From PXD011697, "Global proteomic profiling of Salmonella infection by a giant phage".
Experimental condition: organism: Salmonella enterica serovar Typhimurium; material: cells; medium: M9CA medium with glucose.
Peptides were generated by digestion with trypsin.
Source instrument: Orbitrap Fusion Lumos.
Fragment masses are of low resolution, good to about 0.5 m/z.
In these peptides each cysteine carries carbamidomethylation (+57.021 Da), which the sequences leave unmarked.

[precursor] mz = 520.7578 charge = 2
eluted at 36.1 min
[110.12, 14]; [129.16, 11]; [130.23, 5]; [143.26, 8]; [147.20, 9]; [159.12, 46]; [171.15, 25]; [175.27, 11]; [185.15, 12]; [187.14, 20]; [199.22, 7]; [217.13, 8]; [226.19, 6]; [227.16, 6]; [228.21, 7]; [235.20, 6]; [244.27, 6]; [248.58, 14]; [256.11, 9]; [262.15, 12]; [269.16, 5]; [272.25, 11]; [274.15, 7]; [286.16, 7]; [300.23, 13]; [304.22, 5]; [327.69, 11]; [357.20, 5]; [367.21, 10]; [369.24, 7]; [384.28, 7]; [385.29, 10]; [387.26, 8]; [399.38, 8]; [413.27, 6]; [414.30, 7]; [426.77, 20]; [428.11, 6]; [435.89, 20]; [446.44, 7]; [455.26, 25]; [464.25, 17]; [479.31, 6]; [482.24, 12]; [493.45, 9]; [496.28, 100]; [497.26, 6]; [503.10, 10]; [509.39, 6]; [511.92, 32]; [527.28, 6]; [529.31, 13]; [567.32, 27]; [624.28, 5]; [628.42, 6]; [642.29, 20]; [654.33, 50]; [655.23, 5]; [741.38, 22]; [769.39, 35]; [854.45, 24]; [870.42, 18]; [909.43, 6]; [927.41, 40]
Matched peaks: 175.27 y1 +R | 262.15 y2 +S | 496.28 y4 +PH | 567.32 y5 +A | 654.33 y6 +S | 327.69 y6²⁺ | 769.39 y7 +D | 385.29 y7²⁺ | 870.42 y8 +T | 435.89 y8²⁺ | 927.41 y9 +G | 464.25 y9²⁺ | 171.15 b2 +LG | 272.25 b3 +T | 387.26 b4 +D | 642.29 b7 +SAP | 479.31 y4-NH3 | 909.43 y9-H2O | 369.24 b4-H2O | 527.28 b6-H2O | 624.28 b7-H2O | 143.26 a2 | 511.92 prec-H2O²⁺ | 110.12 immonium H | 497.26 y4+i | 655.23 y6+i
First choice: LGTDSAPHSR (confidence 99%)
Mods: none | Calculated monoisotopic mass: 1039.5047 Da | Precursor mass error: -3.5 ppm | Bonds covered: 9 of 9 | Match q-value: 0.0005 | Observed mass: 1039.501 Da